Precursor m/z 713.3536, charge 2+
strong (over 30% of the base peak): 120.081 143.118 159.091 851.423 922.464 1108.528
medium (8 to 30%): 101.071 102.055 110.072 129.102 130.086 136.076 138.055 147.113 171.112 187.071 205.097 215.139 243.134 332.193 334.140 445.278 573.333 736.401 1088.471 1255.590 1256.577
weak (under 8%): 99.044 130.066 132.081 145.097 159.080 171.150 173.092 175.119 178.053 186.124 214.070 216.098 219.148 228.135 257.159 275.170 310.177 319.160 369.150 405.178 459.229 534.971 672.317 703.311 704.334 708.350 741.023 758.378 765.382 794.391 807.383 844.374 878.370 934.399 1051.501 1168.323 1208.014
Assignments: y1+ +K (147.113); y3+ +GA (275.170); y4+ +G (332.193); y5+ +L (445.278); y6+ +Q (573.333); y7+ +Y (736.401); y8+ +D (851.423); y9+ +A (922.464); y10+ +E (1051.501); y11+ +G (1108.528); y12+ +F (1255.590); b2+ +AV (171.112); y1-H2O+ (129.102); y1-NH3+ (130.086); y3-H2O+ (257.159); a2+ (143.118); int(GE) (187.071); int(FG) (205.097); int(LGG) (228.135); int(FGE) (334.140); int(FGEA) (405.178); immonium Q (101.071); immonium E (102.055); immonium F (120.081); immonium Y (136.076)
Assignment: AVFGEADYQLGGAK (prob. 99%)
Molecular formula: C64H96N16O21; Matched intensity: 69%; Bond coverage: 11 of 13; Precursor neutral mass: 1424.693 Da; Residues whose order the peaks leave open: A1-V2, G12-A13

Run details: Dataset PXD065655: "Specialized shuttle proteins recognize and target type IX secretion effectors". organism=Flavobacterium johnsoniae. Sample conditions: strain: CJ1827 (streptomycin-resistant derivative of ATCC 17061); material: cell lysate; medium: Casitone Yeast Extract (CYE); extract: anti-GFP co-immunoprecipitation after DSSO cross-linking. The protease here was trypsin. Acquisition was done on Q Exactive Plus. Multiply charged fragments may be listed at their singly charged m/z, since the data were charge-deconvoluted.